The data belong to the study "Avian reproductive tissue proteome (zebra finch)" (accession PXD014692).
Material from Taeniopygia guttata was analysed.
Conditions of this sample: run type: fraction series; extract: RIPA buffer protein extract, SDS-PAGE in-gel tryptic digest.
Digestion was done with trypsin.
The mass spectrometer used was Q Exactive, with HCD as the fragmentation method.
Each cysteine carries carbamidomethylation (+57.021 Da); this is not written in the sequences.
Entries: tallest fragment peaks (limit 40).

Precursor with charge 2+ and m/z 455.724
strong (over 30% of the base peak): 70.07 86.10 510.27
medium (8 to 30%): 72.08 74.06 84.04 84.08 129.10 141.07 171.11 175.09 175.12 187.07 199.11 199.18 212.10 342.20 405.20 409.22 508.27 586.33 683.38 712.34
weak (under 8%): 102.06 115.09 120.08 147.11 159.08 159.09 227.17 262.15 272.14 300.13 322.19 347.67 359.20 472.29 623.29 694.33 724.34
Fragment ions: {"70.07": "Imm-P", "74.06": "a1", "120.08": "Imm-F", "159.09": "Imm-W", "171.11": "a2", "175.12": "y1", "199.11": "b2", "262.15": "y2", "272.14": "int. PW[+15.9949]-CO", "300.13": "int. PW[+15.9949]", "347.67": "y5-H2O++", "405.20": "y6++", "409.22": "y3", "510.27": "y4", "694.33": "y5-H2O", "712.34": "y5"}
Matches:
1. TPW[+15.9949]TFSR	0.90
Modifications: oxidation on W3; Calculated mass: 909.4345 Da; Backbone bonds with an ion: 6 of 6; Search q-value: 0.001; Observed mass: 909.433 Da; Residues whose order the peaks leave open: none